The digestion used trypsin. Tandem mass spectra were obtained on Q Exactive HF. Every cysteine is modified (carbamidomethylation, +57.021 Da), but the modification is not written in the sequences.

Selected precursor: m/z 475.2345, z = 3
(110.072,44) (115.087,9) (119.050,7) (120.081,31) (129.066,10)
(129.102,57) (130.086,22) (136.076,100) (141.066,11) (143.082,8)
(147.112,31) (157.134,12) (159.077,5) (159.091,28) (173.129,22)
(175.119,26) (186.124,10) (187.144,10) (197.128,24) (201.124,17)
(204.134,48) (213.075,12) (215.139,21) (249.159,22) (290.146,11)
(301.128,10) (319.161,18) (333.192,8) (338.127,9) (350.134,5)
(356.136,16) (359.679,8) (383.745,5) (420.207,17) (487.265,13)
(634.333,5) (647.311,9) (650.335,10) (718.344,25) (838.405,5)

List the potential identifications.
1) LSMHYTGTLTN[Deamidated]GK | 0.99

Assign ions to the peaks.
ion	m/z
Imm-H	110.072
y1-H2O	129.102
y1-NH3	130.086
Imm-Y	136.076
TG-H2O internal	141.066
y1	147.112
TG internal	159.077
a2	173.129
y2-H2O	186.124
TL-CO internal	187.144
TL-H2O internal	197.128
b2	201.124
y2	204.134
TL internal	215.139
HY internal	301.128
y3	319.161
SMH-H2O internal	338.127
SMH internal	356.136
y4	420.207
y6	634.333